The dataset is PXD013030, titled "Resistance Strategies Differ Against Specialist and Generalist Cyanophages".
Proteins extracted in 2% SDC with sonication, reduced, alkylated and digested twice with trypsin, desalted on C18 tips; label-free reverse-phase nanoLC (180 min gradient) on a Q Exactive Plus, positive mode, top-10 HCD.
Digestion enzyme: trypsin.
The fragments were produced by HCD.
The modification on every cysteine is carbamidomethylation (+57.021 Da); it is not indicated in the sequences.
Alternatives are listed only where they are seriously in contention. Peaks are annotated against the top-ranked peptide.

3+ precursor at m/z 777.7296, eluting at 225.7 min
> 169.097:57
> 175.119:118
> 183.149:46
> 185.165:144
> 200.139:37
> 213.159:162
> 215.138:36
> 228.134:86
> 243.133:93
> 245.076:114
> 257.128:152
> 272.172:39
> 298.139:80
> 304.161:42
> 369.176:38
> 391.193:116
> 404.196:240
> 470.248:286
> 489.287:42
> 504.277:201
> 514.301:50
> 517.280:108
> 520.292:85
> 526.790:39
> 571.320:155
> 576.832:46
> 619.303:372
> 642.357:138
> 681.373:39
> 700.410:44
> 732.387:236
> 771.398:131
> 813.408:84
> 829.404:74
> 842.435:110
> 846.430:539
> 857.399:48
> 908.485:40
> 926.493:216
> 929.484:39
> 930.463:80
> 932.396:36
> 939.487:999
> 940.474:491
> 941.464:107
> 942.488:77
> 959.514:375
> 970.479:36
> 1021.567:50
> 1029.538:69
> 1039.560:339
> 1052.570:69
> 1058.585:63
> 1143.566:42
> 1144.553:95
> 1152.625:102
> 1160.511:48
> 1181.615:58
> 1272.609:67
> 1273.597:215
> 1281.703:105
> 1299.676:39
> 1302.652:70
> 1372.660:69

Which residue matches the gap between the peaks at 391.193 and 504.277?
With a residue mass of 113.084, leucine or isoleucine (L/I) matches the gap of 113.084.

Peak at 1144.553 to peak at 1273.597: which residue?
A difference of 129.044 is observed; it matches glutamate (E), residue mass 129.043.

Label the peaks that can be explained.
175.119 (y1 +R), 304.161 (y2 +E), 391.193 (y3 +S), 504.277 (y4 +L), 619.303 (y5 +D), 732.387 (y6 +L), 846.430 (y7 +N), 959.514 (y8 +L), 1058.585 (y9 +V), 1302.652 (y11 +DE), 213.159 (b2 +IV), 930.463 (b9), 1144.553 (b11 +VD), 1273.597 (b12 +E), 1372.660 (b13 +V), 829.404 (y7-NH3), 942.488 (y8-NH3), 185.165 (a2), 228.134 (internal LGG)

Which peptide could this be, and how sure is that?
1. IVLGGPYN(deam)DVDEVLNLDLSER (prob. 0.90)

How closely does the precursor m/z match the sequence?
The deviation from the calculated m/z of 777.7287 is +1.2 ppm.

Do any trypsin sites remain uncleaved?
Zero.

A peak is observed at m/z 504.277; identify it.
The peak at m/z 504.277 is assigned to y4, which represents the last 4 residues (LSER), charge 1+.